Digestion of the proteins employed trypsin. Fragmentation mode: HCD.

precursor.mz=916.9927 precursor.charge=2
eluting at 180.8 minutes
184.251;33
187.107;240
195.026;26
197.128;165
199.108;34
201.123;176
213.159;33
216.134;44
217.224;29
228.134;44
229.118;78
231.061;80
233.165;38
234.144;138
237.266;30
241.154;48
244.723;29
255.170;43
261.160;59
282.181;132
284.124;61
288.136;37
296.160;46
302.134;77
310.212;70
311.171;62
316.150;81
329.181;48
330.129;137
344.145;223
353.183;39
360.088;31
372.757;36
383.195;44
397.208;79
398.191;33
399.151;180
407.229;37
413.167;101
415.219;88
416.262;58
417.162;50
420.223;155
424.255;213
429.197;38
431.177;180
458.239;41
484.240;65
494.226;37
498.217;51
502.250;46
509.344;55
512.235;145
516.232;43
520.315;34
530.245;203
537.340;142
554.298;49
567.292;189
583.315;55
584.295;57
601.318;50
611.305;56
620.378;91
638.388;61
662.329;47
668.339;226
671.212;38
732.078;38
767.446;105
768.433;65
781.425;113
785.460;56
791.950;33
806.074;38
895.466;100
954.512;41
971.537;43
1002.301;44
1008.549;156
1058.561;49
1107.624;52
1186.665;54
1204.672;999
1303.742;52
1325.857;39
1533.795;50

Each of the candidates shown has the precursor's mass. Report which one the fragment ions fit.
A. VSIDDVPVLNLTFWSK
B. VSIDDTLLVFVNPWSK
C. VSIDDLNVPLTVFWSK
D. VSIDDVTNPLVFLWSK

Answer: A, VSIDDVPVLNLTFWSK.

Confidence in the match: 99%
Peak identities:
m/z 187.107: b2
m/z 197.128: int. VP
m/z 201.123: int. SI
m/z 213.159: int. VL
m/z 216.134: y2-H2O
m/z 228.134: int. LN
m/z 229.118: int. ID
m/z 231.061: int. DD
m/z 234.144: y2
m/z 282.181: b3-H2O
m/z 310.212: int. PVL
m/z 311.171: int. NLT-H2O
m/z 316.150: int. SID
m/z 329.181: int. NLT
m/z 330.129: int. DDV
m/z 344.145: int. IDD
m/z 397.208: b4-H2O
m/z 415.219: b4
m/z 420.223: y3
m/z 424.255: int. PVLN
m/z 431.177: int. SIDD
m/z 502.250: a5
m/z 512.235: b5-H2O
m/z 530.245: b5
m/z 537.340: int. PVLNL
m/z 567.292: y4
m/z 611.305: b6-H2O
m/z 638.388: int. PVLNLT
m/z 668.339: y5
m/z 781.425: y6
m/z 895.466: y7
m/z 1008.549: y8
m/z 1107.624: y9
m/z 1186.665: y10-H2O
m/z 1204.672: y10
m/z 1303.742: y11
m/z 1533.795: y13